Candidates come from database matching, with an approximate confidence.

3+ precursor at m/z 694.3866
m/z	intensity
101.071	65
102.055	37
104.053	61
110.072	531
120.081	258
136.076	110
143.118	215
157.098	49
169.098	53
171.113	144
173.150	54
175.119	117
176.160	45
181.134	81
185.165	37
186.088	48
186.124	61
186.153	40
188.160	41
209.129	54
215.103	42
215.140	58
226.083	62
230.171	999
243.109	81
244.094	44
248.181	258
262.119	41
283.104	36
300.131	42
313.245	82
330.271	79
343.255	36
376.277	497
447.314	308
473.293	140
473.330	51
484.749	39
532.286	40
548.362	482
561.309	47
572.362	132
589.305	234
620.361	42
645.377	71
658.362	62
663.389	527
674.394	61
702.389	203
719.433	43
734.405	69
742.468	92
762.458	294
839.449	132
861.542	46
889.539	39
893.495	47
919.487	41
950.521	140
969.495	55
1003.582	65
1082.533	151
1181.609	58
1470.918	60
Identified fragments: 376.277 (y1); 447.314 (y2); 548.362 (y3); 663.389 (y4); 762.458 (y5); 893.495 (y6); 950.521 (y7); 171.113 (b2); 742.468 (b5); 889.539 (b6); 1003.582 (b7); 645.377 (y4-H2O); 143.118 (a2); 861.542 (a6); 300.131 (internal NQG); 572.362 (internal VDK(+229.16)); 620.361 (internal DK(+229.16)F); 719.433 (internal VDK(+229.16)F); 734.405 (internal DK(+229.16)FN); 101.071 (Q immonium); 104.053 (M immonium); 120.081 (F immonium); 230.171 (cleaved tag)
What it could be:
  GLVDK(+229.16)FNQGMVDTAK(+229.16) (99%)
Precursor error: -0.6 ppm
Share of listed intensity explained: 57%
Precursor neutral mass: 2080.138 Da

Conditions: The origin of the sample is Homo sapiens. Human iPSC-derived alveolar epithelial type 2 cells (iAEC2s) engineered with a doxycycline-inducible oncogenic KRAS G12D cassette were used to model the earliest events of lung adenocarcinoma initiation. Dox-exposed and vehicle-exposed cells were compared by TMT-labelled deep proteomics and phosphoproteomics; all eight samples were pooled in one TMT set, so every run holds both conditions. Sample conditions: strain: iPSC line with NKX2-1 GFP and SFTPC tdTomato reporters; material: iPSC-derived alveolar epithelial type 2 cells; genotype: doxycycline-inducible KRAS G12D in AAVS1; extract: whole proteome; tmt mix: doxycycline vs vehicle. Protein digestion was performed with trypsin. Which instrument? Q Exactive HF-X. Charge deconvolution was applied to those fragments whose charge was readable.